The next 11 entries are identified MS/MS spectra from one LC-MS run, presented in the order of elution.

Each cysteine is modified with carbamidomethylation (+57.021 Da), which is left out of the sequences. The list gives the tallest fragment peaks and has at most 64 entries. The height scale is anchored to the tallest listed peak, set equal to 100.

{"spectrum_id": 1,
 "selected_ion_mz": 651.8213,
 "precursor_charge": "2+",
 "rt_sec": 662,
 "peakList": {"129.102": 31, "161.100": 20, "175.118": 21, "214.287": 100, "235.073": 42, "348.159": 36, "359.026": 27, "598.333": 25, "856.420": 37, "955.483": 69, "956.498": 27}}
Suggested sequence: M(ox)SIVEEHGEKK [90%]
Fragment ions: y(1)-18 129.102, b(2) 235.073, b(3) 348.159, y(5) 598.333, y(7) 856.420, y(8) 955.483

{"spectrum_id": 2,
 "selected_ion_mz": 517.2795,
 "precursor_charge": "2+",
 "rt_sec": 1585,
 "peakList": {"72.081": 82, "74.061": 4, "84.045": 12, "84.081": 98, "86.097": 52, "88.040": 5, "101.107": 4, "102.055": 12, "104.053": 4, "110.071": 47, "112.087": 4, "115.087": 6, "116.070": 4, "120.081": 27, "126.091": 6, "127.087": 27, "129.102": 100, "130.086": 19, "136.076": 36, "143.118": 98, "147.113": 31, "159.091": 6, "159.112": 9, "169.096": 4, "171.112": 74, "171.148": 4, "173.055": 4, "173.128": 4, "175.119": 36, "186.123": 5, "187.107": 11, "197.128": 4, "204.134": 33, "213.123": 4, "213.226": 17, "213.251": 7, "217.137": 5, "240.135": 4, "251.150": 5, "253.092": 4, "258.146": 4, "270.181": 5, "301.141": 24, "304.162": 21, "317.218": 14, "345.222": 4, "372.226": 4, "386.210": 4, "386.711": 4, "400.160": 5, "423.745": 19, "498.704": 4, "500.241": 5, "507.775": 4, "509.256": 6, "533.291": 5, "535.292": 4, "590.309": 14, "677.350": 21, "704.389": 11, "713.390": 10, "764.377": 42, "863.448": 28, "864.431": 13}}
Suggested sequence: AVVSSGSELGK [99%]
Fragment ions: imm V 72.081, imm E-18 84.045, imm K-17 84.081, imm L/I 86.097, imm K 101.107, imm E 102.055, y(1)-18 129.102, y(1)-17 130.086, a(2) 143.118, y(1) 147.113, b(2) 171.112, y(2)-18 186.123, y(2)-17 187.107, y(2) 204.134, y(5)-18(2+) 258.146, b(3) 270.181, y(3) 317.218, y(5) 533.291, y(6) 590.309, y(7) 677.350, y(8) 764.377, y(9) 863.448

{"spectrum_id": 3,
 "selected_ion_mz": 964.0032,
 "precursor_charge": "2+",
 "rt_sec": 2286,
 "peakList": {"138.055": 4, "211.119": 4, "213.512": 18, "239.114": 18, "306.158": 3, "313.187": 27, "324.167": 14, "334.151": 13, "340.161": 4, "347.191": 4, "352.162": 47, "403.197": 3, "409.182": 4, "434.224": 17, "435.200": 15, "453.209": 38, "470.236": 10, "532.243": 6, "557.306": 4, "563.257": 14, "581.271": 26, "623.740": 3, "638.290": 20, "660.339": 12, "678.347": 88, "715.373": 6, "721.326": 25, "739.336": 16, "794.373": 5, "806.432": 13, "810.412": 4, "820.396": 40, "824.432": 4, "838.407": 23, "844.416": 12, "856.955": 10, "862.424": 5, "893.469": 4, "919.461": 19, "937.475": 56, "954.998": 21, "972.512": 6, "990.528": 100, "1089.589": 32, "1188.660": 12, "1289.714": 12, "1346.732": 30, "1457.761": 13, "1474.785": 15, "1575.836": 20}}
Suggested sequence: (ac)-ATHTQGTVVPSKPFSAEK [99%]
Fragment ions: TH-28 internal 211.119, TH internal 239.114, PSK internal 313.187, a(3) 324.167, b(3)-18 334.151, THT internal 340.161, y(3) 347.191, b(3) 352.162, PFSA internal 403.197, y(4) 434.224, b(4)-18 435.200, b(4) 453.209, PFSAE internal 532.243, PSKPF internal 557.306, b(5)-18 563.257, b(5) 581.271, b(6) 638.290, y(6)-18 660.339, y(6) 678.347, b(7)-18 721.326, b(7) 739.336, y(7) 806.432, a(8) 810.412, b(8)-18 820.396, b(8) 838.407, y(16)(2+) 856.955, y(8) 893.469, b(9)-18 919.461, b(9) 937.475, parent-18(2+) 954.998, y(9)-18 972.512, y(9) 990.528, y(10) 1089.589, y(11) 1188.660, y(12) 1289.714, y(14)-17 1457.761, y(14) 1474.785, y(15) 1575.836

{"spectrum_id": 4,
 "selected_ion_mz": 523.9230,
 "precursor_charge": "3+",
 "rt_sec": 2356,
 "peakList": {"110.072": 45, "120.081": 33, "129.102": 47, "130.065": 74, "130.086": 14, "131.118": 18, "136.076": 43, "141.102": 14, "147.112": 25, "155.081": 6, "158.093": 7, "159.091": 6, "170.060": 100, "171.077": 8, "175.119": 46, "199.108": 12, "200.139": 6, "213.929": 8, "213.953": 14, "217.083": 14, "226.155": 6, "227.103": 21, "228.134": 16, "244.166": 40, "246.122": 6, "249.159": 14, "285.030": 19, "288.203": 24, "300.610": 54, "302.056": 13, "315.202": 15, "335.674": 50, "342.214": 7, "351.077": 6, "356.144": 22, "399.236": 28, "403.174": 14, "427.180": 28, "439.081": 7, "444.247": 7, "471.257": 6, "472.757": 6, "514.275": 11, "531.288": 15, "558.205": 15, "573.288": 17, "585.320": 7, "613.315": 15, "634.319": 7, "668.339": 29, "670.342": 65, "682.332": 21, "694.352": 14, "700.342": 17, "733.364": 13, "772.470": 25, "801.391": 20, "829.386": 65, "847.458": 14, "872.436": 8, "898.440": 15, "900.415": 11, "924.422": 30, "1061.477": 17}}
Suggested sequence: DMRPLSEAPEEAPK [99%]
Source protein: Uncharacterized protein (DPMN_111328, A0A9D4KE85)
Fragment ions: y(1)-18 129.102, y(1)-17 130.086, y(1) 147.112, y(2)-18 226.155, y(2) 244.166, y(3) 315.202, y(6)(2+) 335.674, PEE internal 356.144, b(3) 403.174, EAPE internal 427.180, y(4) 444.247, y(5) 573.288, a(5) 585.320, b(5) 613.315, y(6) 670.342, b(6)-18 682.332, b(6) 700.342, a(7) 801.391, b(7) 829.386, b(8) 900.415

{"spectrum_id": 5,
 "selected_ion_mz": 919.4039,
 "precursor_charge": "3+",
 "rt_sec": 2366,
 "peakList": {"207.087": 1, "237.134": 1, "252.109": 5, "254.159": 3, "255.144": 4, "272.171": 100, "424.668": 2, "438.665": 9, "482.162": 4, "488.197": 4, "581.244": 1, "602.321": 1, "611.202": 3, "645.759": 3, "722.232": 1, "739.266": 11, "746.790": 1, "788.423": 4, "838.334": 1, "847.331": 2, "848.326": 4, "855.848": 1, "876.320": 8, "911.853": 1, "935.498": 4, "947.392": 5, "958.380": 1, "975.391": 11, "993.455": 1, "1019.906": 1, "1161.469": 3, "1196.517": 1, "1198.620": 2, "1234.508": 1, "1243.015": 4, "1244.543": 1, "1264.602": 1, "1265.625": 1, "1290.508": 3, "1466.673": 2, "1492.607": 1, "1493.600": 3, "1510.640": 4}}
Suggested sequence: HNDDEQHVWESDSNQFSVSKDPR [99%]
Source protein: Histidine kinase/HSP90-like ATPase domain-containing protein (DPMN_005153, A0A9D4MS56)
Fragment ions: HV internal 237.134, b(2) 252.109, y(2)-18 254.159, y(2)-17 255.144, y(2) 272.171, b(7)(2+) 438.665, b(4) 482.162, b(8)(2+) 488.197, b(9)(2+) 581.244, y(5) 602.321, b(5) 611.202, b(10)(2+) 645.759, b(6)-17 722.232, b(6) 739.266, b(12)(2+) 746.790, y(7) 788.423, b(14)-18(2+) 838.334, b(14)(2+) 847.331, a(7) 848.326, b(7) 876.320, y(8) 935.498, a(8) 947.392, b(8) 975.391, b(17)-17(2+) 1019.906, b(9) 1161.469, b(21)-17(2+) 1234.508, b(21)(2+) 1243.015, y(21)-17(2+) 1244.543, b(10) 1290.508, y(13) 1466.673

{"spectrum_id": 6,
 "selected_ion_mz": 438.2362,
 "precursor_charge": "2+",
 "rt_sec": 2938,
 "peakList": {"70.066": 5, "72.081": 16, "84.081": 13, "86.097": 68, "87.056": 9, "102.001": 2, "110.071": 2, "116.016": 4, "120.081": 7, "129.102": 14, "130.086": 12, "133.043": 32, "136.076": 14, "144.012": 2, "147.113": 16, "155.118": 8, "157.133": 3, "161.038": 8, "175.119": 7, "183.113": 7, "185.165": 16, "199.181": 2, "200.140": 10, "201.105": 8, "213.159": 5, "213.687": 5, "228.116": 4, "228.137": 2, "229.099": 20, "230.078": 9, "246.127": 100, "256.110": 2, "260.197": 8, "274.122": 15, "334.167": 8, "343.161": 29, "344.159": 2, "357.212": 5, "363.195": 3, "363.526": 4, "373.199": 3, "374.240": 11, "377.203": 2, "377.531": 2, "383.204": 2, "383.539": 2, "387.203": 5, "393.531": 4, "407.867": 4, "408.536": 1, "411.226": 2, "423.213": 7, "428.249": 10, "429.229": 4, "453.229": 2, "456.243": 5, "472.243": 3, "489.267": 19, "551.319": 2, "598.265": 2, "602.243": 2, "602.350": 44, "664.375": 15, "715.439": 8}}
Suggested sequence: CLLDNIK [99%]
Source protein: Uncharacterized protein (DPMN_145644, A0A9D4J1D9)
Fragment ions: imm K-17 84.081, imm L/I 86.097, imm N 87.056, y(1)-18 129.102, y(1)-17 130.086, a(1) 133.043, y(1) 147.113, DN internal 230.078, a(2) 246.127, b(2)-18 256.110, y(2) 260.197, b(2) 274.122, LDN internal 343.161, y(3)-17 357.212, y(3) 374.240, b(3) 387.203, parent-18(2+) 429.229, LLDN internal 456.243, y(4)-17 472.243, y(4) 489.267, b(5)-18 598.265, y(5) 602.350, y(6) 715.439

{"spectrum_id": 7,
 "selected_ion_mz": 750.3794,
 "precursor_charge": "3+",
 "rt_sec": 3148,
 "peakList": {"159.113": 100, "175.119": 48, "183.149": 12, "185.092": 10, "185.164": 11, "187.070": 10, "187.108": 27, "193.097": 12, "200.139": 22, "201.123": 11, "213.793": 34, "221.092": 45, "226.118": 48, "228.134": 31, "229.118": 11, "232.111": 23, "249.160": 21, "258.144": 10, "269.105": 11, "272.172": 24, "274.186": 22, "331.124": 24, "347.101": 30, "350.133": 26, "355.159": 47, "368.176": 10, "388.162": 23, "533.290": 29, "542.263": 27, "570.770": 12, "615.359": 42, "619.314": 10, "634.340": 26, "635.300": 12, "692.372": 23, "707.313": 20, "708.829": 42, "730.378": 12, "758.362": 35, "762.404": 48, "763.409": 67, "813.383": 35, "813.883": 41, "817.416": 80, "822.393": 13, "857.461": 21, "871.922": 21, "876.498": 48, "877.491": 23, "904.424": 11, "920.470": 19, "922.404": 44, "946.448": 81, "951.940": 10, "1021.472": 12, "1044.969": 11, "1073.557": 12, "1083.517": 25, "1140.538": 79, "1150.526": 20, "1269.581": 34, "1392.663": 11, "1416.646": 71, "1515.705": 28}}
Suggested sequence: SVSENLKVVEEDGTGATGSLEK [90%]
Source protein: non-specific serine/threonine protein kinase (DPMN_097458, A0A9D4LBT6)
Fragment ions: a(2) 159.113, b(2) 187.108, y(2)-18 258.144, y(5) 533.290, y(6) 634.340, y(8) 762.404, b(8) 857.461, y(10) 920.470, y(14) 1392.663
Probable second peptide in the scan: YGECVQVFEGHESDINNVR/3 at m/z 751.34, with y(1) 175.119, b(2) 221.092, y(2) 274.186, b(3) 350.133, y(5) 615.359, y(7) 817.416, y(9) 1083.517, y(10) 1140.538, y(11) 1269.581, y(12) 1416.646

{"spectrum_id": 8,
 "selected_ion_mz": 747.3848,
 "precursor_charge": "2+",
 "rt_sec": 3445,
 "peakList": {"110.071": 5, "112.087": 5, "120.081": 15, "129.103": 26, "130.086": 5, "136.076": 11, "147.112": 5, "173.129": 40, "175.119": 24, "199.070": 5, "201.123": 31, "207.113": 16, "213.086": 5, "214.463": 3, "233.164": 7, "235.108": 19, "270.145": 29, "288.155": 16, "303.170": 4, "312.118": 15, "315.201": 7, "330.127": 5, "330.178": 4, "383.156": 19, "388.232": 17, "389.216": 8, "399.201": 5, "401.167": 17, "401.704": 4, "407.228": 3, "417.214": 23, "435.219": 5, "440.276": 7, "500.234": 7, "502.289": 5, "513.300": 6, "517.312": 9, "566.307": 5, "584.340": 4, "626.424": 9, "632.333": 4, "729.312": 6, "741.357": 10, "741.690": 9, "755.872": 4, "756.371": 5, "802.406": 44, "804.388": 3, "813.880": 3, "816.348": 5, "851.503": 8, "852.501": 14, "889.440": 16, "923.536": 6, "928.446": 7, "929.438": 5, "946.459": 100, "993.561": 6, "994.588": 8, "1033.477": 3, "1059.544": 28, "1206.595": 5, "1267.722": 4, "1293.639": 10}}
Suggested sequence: SISFIGSPTTDNVR [99%]
Source protein: Reelin (DPMN_004902, A0A9D4RW06)
Fragment ions: imm R-17 112.087, imm F 120.081, a(2) 173.129, y(1) 175.119, b(2) 201.123, SF-28 internal 207.113, SF internal 235.108, b(3)-18 270.145, b(3) 288.155, y(3) 388.232, y(7)(2+) 401.704, a(4) 407.228, b(4)-18 417.214, b(4) 435.219, y(7) 802.406, y(8) 889.440, y(9)-18 928.446, y(9)-17 929.438, y(9) 946.459, y(10) 1059.544, y(12) 1293.639

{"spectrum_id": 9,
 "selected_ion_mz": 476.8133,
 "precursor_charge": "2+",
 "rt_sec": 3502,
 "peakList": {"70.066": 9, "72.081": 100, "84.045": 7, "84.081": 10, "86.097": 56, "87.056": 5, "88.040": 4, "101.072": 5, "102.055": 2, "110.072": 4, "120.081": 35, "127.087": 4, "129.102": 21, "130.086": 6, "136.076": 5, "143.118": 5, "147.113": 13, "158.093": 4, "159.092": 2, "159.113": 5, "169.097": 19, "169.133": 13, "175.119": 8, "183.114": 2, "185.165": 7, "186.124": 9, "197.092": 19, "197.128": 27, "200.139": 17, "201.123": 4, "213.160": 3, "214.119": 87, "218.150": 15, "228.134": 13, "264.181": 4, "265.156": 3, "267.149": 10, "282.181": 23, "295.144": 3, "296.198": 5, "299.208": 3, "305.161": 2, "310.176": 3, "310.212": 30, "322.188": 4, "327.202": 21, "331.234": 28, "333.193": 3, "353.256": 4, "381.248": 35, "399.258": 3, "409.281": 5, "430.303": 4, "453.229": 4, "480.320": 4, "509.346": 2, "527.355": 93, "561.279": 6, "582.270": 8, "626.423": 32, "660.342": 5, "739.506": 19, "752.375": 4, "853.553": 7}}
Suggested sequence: VNIVPVLAK [99%]
Source protein: Septin (DPMN_013762, A0A9D4N610)
Fragment ions: imm P 70.066, imm V 72.081, imm K-17 84.081, imm L/I 86.097, imm N 87.056, y(1)-18 129.102, y(1)-17 130.086, y(1) 147.113, VP-28 internal 169.133, IV-28 internal 185.165, a(2) 186.124, b(2)-17 197.092, VP internal 197.128, y(2)-18 200.139, y(2)-17 201.123, IV internal 213.160, b(2) 214.119, y(2) 218.150, NI internal 228.134, y(5)(2+) 264.181, VPV internal 296.198, a(3) 299.208, b(3)-17 310.176, IVP internal 310.212, b(3) 327.202, y(3) 331.234, PVLA internal 381.248, IVPV internal 409.281, y(4) 430.303, y(5) 527.355, y(6) 626.423, y(7) 739.506, y(8) 853.553

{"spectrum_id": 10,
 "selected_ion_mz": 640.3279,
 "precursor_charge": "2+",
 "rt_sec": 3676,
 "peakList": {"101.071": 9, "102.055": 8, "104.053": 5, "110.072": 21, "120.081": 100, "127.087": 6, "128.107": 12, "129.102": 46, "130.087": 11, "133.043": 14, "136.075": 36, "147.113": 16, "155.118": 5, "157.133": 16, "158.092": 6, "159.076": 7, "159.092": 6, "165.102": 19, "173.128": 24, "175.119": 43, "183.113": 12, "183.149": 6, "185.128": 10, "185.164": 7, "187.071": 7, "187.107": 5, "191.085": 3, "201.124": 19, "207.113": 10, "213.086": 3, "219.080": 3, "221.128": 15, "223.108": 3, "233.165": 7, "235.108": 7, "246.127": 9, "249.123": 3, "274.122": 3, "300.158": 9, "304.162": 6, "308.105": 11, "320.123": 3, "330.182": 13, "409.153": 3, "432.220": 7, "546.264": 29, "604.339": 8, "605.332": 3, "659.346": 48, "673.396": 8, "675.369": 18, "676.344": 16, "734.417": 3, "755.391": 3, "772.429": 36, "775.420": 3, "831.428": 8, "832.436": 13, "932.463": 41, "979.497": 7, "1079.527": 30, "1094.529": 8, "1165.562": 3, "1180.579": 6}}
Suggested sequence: VTFCLLNQER [99%]
Fragment ions: imm Q 101.071, imm E 102.055, imm F 120.081, imm C(cam) 133.043, y(1)-17 158.092, a(2) 173.128, y(1) 175.119, b(2)-18 183.113, b(2) 201.124, TF-28 internal 221.128, CL-28 internal 246.127, TF internal 249.123, CL internal 274.122, y(2) 304.162, FC internal 308.105, y(5)(2+) 330.182, TFC internal 409.153, y(3) 432.220, y(4) 546.264, y(5) 659.346, y(6) 772.429, y(7) 932.463, y(8) 1079.527, y(9) 1180.579

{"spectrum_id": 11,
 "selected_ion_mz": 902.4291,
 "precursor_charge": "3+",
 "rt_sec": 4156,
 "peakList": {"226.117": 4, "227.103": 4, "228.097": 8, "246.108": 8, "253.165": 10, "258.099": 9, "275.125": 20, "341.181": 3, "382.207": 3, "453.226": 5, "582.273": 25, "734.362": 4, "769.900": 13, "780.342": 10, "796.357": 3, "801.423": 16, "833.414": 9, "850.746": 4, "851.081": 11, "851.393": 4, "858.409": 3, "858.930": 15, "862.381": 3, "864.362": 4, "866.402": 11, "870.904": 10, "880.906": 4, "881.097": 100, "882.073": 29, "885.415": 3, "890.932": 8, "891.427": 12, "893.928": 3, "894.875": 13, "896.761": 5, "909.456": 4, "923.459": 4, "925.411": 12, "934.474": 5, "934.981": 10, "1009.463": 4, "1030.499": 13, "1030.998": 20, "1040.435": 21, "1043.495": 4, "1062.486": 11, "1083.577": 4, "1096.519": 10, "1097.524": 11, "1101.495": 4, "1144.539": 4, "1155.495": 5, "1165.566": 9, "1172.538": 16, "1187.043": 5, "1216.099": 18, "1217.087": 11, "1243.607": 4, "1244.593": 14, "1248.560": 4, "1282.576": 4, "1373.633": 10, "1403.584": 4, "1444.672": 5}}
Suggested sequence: LRELLTTM(ox)GDRFTDDEVDEMFR [90%]
Source protein: EF-hand domain-containing protein (DPMN_084397, A0A9D3YE82)
Fragment ions: b(2)-17 253.165, b(3)-17 382.207, y(3) 453.226, y(4) 582.273, y(12)(2+) 780.342, y(6) 796.357, b(14)(2+) 833.414, b(15)(2+) 890.932, b(15)(2+)+i 891.427, parent-17(3+) 896.761, y(7) 925.411, y(8) 1040.435, b(18)(2+) 1062.486, y(11) 1403.584

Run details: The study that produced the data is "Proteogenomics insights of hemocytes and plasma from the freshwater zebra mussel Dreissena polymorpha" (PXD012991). Derived from Dreissena polymorpha. Proteins were cut into peptides with trypsin. Measurements were performed with Q Exactive as the instrument.